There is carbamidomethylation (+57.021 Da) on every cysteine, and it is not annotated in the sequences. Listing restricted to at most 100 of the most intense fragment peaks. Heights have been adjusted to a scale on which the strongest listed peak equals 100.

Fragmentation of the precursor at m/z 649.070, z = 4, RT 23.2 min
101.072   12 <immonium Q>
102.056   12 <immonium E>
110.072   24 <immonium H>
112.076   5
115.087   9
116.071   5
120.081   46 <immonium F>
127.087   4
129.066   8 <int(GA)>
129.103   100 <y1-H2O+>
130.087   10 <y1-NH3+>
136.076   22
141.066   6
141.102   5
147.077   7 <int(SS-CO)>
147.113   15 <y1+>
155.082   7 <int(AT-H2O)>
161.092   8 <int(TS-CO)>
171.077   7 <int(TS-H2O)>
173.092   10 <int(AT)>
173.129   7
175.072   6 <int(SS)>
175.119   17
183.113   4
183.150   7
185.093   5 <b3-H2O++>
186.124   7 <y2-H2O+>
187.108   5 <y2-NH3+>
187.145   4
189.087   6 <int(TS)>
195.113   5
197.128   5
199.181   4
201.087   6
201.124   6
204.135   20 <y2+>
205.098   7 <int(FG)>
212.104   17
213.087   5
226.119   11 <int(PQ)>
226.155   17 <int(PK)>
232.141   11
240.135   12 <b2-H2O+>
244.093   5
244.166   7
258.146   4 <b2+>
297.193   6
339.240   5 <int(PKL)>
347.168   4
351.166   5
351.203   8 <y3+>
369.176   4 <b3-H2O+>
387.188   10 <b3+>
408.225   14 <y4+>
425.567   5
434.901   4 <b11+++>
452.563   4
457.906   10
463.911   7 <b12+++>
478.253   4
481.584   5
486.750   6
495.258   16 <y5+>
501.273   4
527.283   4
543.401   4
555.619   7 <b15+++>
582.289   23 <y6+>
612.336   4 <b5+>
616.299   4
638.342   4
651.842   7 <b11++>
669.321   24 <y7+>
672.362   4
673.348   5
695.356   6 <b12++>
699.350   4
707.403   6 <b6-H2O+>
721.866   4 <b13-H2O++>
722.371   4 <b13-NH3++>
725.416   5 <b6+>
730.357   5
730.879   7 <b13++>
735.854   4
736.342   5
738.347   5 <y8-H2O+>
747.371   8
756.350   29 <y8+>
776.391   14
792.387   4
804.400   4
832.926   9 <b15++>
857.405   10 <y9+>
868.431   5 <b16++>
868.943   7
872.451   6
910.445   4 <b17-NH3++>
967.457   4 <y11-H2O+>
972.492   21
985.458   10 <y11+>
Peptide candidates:
#1 KEEPKLPQQSHSAFGATSSSSGFGK picked at isotope +1, probability 0.90
Molecular formula: C112H174N32O39 | Theoretical neutral mass: 2591.2616 Da | Share of listed intensity explained: 65% | Protein match: ATP-dependent RNA helicase DDX42 (DDX42, Q86XP3) | Location: 26-50 | Observed mass: 2592.251 Da (M+1 peak) | Order taken from the database: K1-E2, P4-K5, P7-H11

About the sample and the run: The sample material stems from Homo sapiens. Sample details: material: peripheral blood mononuclear cells; treatment: untreated control; extract: nuclear proteins; method: Q Exactive LC-MS/MS. For digestion, trypsin was used. Precursors were fragmented using HCD.